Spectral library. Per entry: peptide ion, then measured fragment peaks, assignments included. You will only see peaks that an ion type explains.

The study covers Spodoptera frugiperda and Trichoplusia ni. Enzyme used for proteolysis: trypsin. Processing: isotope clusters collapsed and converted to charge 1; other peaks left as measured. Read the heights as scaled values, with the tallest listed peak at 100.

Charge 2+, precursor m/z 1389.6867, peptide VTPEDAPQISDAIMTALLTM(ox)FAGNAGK
120.081 11 Imm-F
129.102 10 y1-H2O
147.112 10 y1
201.123 5 b2
204.134 13 y2
275.170 17 y3
339.202 47 int(PQI)
342.129 100 int(PED)
387.187 11 int(ISDA)
389.215 9 y4
412.182 5 int(DAPQ)
413.166 73 int(PEDA)
426.234 15 int(PQIS)
443.177 10 int(TPED)
446.236 42 y5
517.272 24 y6
524.233 15 b5-H2O
541.257 29 int(PQISD)
585.288 10 a6
595.271 18 b6-H2O
612.300 16 int(PQISDA)
613.281 18 b6
638.272 24 int(PEDAPQ)
664.338 37 y7
747.373 20 y8-CH4SO
811.376 16 y8
838.396 14 b8
848.422 34 y9-CH4SO
912.423 41 y9
961.502 29 y10-CH4SO
1025.503 19 y10
1074.586 16 y11-CH4SO
1138.574 12 y11
1209.623 20 y12
1246.678 16 y13-CH4SO
1310.673 22 y13
1377.707 21 y14-CH4SO
1441.706 19 y14
1490.800 10 y15-CH4SO
1554.803 9 y15
1763.901 21 y18-CH4SO
1827.874 17 y18
Reliability: 0.99